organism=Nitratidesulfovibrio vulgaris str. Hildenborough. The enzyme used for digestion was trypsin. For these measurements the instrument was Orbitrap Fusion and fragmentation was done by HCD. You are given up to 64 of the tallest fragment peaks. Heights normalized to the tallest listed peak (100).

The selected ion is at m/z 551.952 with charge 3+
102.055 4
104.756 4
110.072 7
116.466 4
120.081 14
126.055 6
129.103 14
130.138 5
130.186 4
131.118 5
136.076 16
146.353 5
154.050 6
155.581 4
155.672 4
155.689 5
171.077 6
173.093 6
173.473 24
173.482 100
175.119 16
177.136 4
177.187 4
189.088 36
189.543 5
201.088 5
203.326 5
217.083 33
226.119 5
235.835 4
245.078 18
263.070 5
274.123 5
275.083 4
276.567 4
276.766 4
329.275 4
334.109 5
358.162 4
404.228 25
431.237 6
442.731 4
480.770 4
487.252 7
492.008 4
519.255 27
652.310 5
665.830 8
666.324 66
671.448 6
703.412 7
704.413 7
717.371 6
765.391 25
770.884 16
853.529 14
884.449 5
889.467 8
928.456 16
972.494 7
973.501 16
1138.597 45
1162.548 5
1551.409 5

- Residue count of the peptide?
  13 residues in total.

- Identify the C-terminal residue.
  It is arginine (R).

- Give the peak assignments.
  175.119 = y1, 404.228 = y3, 519.255 = y4, 666.324 = y5, 765.391 = y6, 928.456 = y7, 1138.597 = y9, 770.884 = y12++, 274.123 = b2, 889.467 = b7, 120.081 = immonium F, 136.076 = immonium Y

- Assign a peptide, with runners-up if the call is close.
  IC(cam)NKPLYVFDQTR, 99%

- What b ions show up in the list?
  b2 and b7.